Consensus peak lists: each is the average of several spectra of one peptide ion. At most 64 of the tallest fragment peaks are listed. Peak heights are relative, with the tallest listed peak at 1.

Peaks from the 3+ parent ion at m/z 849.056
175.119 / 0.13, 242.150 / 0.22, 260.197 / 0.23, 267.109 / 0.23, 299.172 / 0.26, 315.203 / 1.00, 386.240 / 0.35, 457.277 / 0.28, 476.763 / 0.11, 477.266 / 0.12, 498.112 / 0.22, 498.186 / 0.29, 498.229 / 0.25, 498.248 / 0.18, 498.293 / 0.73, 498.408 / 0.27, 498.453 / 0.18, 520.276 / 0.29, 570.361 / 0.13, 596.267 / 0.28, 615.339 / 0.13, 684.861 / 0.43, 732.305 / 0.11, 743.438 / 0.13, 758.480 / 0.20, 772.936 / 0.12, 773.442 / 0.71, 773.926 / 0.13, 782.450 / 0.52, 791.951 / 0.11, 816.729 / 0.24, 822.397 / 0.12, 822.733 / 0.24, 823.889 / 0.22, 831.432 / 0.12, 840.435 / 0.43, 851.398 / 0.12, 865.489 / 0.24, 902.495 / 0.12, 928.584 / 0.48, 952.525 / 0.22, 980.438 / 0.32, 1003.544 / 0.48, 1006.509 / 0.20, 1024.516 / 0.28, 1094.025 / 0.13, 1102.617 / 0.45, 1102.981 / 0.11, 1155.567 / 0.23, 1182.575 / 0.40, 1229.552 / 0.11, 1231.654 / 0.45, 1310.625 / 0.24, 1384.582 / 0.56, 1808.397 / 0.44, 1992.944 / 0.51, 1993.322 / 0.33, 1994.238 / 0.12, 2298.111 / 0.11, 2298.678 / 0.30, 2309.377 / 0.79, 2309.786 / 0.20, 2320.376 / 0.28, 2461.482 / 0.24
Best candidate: GLQVH[+79.9663]DVAGFMQDDSGTHLAAPAK, 0.90
Modifications: phosphorylation on H5; Backbone bonds with an ion: 9 of 23; Organism: Escherichia coli; Residues whose order the peaks leave open: G1-Q3, V4-M11, G16-H18, P22-K24
Explained peaks: 315.203: y3+ +PAK, 386.240: y4+ +A, 457.277: y5+ +A, 570.361: y6+ +L, 865.489: y9+ +GTH, 952.525: y10+ +S, 476.763: y10++, 1182.575: y12+ +DD, 1310.625: y13+ +Q, 299.172: b3+ +GLQ, 477.266: y10++ iso1

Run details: This sample is of Escherichia coli origin. Precursor fragmentation: HCD.